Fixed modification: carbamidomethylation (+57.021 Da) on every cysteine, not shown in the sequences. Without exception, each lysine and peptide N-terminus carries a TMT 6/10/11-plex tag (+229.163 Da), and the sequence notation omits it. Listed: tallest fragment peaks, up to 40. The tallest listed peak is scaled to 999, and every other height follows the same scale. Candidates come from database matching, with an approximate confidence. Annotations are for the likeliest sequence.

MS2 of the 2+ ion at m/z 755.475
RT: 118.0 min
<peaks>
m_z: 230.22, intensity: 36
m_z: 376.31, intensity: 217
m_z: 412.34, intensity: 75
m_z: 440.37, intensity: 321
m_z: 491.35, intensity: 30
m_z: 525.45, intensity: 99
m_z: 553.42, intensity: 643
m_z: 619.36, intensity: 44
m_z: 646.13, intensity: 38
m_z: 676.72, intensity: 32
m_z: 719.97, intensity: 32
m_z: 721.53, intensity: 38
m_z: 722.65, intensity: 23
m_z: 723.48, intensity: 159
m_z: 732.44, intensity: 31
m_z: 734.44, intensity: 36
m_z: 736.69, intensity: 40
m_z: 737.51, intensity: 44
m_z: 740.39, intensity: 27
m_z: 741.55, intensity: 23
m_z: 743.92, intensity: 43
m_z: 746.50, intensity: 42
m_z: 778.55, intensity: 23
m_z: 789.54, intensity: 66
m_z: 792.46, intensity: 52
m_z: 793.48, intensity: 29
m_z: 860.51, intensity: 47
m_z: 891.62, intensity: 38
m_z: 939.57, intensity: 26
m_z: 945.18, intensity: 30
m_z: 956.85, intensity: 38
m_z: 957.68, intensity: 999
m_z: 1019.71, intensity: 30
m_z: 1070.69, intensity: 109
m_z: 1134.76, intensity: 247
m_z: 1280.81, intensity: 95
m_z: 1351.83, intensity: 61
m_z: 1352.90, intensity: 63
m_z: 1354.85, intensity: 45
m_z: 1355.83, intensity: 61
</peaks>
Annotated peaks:
957.68: y7
553.42: b3
440.37: b2
1134.76: b9
376.31: y1
1070.69: y8
525.45: a3
412.34: a2
789.54: y5
860.51: y6
619.36: y3
746.50: precursor-H2O 2+
891.62: b7
721.53: b5
732.44: y4
1019.71: b8
491.35: y2
939.57: y7-H2O
778.55: b6
Match: PLLPAGIQDK - 99%
Chemical formula: C64[13C]8H122N14[15N]2O18; Share of listed intensity explained: 76%; Bond coverage: 8 of 9; From protein: Mitofusin-1 (MFN1, Q8IWA4); Organism: Homo sapiens; Precursor neutral mass: 1508.935 Da

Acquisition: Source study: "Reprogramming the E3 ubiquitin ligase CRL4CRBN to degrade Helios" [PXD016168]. Material from Homo sapiens was analysed. Protein cleavage by trypsin. Instrument: Orbitrap Fusion Lumos (fragmentation by CID). Fragment masses are of low resolution, good to about 0.5 m/z.